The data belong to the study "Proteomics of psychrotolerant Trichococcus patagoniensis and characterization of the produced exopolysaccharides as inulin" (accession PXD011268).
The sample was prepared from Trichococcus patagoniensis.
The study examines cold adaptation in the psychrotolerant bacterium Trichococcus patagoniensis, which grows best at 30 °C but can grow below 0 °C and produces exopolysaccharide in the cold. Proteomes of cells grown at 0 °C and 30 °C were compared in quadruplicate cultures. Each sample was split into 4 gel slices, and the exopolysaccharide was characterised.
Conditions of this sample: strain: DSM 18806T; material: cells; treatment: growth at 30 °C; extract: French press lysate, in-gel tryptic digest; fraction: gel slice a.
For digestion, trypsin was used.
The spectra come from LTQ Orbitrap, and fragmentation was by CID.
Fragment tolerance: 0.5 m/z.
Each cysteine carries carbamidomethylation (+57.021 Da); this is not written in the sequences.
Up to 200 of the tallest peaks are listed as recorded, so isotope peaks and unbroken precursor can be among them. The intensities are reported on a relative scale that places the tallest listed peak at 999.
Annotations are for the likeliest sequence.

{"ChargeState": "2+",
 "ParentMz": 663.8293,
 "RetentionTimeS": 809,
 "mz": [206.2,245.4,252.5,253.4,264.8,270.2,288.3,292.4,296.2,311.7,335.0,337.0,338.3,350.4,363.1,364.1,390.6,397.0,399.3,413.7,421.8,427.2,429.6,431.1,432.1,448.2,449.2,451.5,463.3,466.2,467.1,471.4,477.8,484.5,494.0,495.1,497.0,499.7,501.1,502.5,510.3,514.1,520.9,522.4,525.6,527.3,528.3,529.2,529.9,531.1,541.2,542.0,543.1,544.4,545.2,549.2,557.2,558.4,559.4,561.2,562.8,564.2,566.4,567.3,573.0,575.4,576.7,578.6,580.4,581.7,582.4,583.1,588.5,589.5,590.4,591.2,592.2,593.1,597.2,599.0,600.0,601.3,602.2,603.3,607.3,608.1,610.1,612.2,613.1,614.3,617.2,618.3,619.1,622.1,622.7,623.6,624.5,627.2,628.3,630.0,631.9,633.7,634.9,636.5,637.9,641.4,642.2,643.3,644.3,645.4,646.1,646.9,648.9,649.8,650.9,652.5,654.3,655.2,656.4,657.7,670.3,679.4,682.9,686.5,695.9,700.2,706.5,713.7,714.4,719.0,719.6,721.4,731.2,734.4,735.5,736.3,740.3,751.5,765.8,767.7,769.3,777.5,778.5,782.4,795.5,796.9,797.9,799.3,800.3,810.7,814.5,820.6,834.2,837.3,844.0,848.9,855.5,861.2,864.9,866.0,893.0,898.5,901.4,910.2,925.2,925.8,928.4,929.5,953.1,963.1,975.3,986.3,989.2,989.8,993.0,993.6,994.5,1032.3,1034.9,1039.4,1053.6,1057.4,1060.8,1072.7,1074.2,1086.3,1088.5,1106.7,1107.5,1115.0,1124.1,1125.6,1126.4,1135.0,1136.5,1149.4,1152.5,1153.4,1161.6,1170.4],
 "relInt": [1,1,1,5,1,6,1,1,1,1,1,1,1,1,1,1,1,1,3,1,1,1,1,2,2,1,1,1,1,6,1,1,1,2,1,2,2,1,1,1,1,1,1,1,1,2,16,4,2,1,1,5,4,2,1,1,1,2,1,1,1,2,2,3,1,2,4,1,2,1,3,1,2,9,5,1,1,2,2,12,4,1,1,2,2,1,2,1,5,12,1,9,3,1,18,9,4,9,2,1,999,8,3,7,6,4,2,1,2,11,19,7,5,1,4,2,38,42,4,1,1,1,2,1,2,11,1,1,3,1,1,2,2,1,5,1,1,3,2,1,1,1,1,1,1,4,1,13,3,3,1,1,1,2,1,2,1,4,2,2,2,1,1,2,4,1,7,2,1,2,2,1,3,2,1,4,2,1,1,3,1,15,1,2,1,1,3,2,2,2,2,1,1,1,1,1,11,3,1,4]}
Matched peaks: -
Match: LREEVSM[Oxidation]QYR (prob. 90%)
Monoisotopic mass: 1325.6398 Da
Error: +3.2 ppm
Cleavages seen: 0 of 9
Species: Trichococcus patagoniensis
Neutral mass: 1325.644 Da